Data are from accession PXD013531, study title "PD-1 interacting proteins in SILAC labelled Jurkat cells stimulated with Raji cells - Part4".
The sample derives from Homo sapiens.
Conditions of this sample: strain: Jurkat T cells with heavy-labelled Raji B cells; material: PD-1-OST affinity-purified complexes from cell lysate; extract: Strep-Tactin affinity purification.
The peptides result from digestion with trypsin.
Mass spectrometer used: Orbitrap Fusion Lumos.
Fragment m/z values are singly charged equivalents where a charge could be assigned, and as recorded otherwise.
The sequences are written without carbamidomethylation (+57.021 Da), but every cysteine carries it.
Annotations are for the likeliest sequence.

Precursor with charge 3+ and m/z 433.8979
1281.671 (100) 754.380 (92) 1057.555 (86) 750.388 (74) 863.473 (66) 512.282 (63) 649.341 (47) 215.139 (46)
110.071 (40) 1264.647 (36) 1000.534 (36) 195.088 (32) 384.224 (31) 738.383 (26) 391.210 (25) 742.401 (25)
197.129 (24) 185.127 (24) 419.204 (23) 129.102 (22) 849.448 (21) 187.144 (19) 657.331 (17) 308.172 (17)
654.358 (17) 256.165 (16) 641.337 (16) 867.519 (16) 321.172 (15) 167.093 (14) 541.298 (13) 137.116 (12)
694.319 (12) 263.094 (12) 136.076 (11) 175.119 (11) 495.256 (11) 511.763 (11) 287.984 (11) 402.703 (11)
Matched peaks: 110.071: imm(H); 167.093: int(GH-28); 185.127: y1; 195.088: int(GH); 215.139: a2; 256.165: y2; 308.172: int(LGH); 384.224: y3; 419.204: b4-18; 495.256: y4-17; 512.282: y4; 649.341: y5; 750.388: y6; 863.473: y7; 1000.534: y8; 1057.555: y9
Suggested sequence: ELGHLTHQQAR[+10.0083] [high]
Molecular formula: C48[13C]6H88N16[15N]4O17; Precursor mass error: -0.0 ppm; Intensity explained: 52%; Backbone bonds with an ion: 9 of 10; Protein match: Endoplasmic reticulum transmembrane helix translocase (ATP13A1, Q9HD20); Residues: 692-702; Protein's organism: Homo sapiens; Order taken from the database: E1-L2